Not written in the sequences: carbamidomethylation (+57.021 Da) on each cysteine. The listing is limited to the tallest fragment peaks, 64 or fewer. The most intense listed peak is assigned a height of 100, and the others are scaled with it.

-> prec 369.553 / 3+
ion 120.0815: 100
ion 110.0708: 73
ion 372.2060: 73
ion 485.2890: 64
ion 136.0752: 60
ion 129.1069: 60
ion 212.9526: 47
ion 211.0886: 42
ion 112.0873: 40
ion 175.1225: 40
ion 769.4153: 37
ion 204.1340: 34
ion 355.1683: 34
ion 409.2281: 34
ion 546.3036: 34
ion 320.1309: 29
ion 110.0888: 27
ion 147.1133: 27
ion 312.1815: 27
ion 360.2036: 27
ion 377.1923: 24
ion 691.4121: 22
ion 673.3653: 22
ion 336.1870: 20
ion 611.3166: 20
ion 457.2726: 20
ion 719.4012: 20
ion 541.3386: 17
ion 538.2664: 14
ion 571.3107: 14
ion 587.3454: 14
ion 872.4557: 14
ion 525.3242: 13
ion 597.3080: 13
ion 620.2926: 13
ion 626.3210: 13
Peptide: NTRIPHLAGK [almost certain]
PTMs: none | Calculated mass: 1105.6356 Da | Matched intensity: 34% | Backbone bonds with an ion: 6 of 9 | Organism: Mus musculus | Order not shown by the fragments: N1-R3, L7-A8
What each peak is: y1 147.11, y2 204.13, y5 525.32, b3 372.21, b4 485.29, b6 719.40, b6++ 360.20, b3-NH3 355.17, Imm-H 110.07, Imm-R-NH3 112.09

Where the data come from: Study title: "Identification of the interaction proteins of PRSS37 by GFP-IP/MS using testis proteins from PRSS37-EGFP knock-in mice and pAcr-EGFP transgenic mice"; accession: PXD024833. Species of origin: Mus musculus. The digest was prepared with trypsin. Mass spectrometer used: TripleTOF 5600.